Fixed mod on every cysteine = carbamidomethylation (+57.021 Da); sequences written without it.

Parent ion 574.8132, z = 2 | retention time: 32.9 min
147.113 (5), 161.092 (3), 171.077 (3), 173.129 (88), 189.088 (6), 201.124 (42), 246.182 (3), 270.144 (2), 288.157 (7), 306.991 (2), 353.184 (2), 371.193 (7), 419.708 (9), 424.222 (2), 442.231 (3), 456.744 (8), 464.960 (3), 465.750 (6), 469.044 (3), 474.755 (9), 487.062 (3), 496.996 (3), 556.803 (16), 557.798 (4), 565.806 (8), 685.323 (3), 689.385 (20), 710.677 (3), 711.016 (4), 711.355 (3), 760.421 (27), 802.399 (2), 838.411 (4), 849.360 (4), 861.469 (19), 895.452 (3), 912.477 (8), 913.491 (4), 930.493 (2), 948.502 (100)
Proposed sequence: SISTADGSALVK 0.99
PTMs: none
Monoisotopic mass: 1147.6085 Da
Precursor error: +2.9 ppm
Protein: Exosome complex component RRP43 (EXOSC8, Q96B26)
Protein's organism: Homo sapiens
Residues whose order the peaks leave open: S1-I2, D6-L10
Ions assigned:
147.113 5 y_1
161.092 3 internal ST-CO
171.077 3 internal ST-H2O
173.129 88 a_2
189.088 6 internal ST
201.124 42 b_2
246.182 3 y_2
270.144 2 b_3-H2O
288.157 7 b_3
306.991 2 n/a
353.184 2 n/a
371.193 7 b_4-H2O
419.708 9 n/a
424.222 2 n/a
442.231 3 b_5-H2O
456.744 8 n/a
464.960 3 n/a
465.750 6 y_10-H2O++
469.044 3 n/a
474.755 9 y_10++
487.062 3 n/a
496.996 3 n/a
556.803 16 n/a
557.798 4 n/a
565.806 8 precursor-H2O++
685.323 3 n/a
689.385 20 y_7
710.677 3 n/a
711.016 4 n/a
711.355 3 n/a
760.421 27 y_8
802.399 2 n/a
838.411 4 n/a
849.360 4 n/a
861.469 19 y_9
895.452 3 n/a
912.477 8 n/a
913.491 4 n/a
930.493 2 y_10-H2O
948.502 100 y_10

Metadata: Taxon: Homo sapiens. Fragmentation used: HCD.